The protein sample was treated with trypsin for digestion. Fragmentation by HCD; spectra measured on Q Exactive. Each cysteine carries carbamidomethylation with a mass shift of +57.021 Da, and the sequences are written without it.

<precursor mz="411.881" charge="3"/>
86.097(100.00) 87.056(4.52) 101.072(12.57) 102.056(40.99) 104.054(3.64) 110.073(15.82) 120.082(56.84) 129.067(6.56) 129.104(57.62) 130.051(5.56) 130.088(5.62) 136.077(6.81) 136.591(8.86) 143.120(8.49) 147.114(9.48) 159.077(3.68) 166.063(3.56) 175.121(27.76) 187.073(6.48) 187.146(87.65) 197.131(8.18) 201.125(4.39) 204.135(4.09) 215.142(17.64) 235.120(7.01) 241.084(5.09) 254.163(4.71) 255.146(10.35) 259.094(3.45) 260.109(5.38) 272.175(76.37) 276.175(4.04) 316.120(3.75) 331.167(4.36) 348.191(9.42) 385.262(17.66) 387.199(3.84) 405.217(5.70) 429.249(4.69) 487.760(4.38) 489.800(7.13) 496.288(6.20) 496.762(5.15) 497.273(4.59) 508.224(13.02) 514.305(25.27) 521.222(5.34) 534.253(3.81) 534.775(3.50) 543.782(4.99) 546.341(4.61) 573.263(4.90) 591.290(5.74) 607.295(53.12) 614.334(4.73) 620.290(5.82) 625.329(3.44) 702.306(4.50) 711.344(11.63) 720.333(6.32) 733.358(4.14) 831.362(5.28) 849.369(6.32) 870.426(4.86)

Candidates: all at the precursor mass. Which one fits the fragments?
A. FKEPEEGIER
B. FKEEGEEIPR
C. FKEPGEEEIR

B, peptide FKEEGEEIPR.

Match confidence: 0.99
Ions assigned:
175.121  y(1)
272.175  y(2)
136.591  y(2)++
385.262  y(3)
514.305  y(4)
543.782  y(9)++
276.175  b(2)
405.217  b(3)
591.290  b(5)
720.333  b(6)
849.369  b(7)
254.163  y(2)-H2O
255.146  y(2)-NH3
496.288  y(4)-H2O
497.273  y(4)-NH3
625.329  y(5)-H2O
534.775  y(9)-H2O++
831.362  b(7)-H2O
159.077  int(EG-CO)
187.073  int(EG)
241.084  int(EE-H2O)
259.094  int(EE)
316.120  int(EEG)
86.097  imm L/I
102.056  imm E
120.082  imm F